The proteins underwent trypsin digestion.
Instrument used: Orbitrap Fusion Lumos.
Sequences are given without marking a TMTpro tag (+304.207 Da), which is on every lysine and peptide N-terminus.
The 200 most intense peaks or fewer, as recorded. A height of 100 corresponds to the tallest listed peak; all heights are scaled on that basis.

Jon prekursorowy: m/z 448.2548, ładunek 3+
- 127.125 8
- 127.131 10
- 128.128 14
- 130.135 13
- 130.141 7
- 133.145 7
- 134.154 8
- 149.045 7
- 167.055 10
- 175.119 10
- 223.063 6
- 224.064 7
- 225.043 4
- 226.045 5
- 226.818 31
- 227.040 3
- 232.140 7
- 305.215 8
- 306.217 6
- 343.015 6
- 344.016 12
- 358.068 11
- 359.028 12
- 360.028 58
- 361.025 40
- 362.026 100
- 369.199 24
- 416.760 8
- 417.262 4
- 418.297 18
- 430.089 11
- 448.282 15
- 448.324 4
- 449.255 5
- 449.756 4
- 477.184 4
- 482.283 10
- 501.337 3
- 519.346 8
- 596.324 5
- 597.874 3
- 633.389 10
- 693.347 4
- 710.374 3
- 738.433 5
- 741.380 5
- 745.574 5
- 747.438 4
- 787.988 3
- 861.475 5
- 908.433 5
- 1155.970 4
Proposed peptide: ITNNNLHGR
Confidence in the match: 0.99
Molecular formula: C50[13C]7H96N18[15N]2O17; Mass error: -0.9 ppm; Share of listed intensity explained: 32%; Bond coverage: 8 of 8; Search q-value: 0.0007; Organism: Bdellovibrio bacteriovorus; Measured neutral mass: 1341.743 Da
Ions assigned: {"127.125": "reporter ion", "127.131": "reporter ion", "128.128": "reporter ion", "130.135": "reporter ion", "130.141": "reporter ion", "133.145": "reporter ion", "134.154": "reporter ion", "175.119": "y1", "232.140": "y2", "305.215": "tag ion", "369.199": "y3", "418.297": "b1", "482.283": "y4", "501.337": "b2-H2O", "519.346": "b2", "596.324": "y5", "633.389": "b3", "693.347": "y6-NH3", "710.374": "y6", "747.438": "b4", "861.475": "b5", "908.433": "y8-NH3"}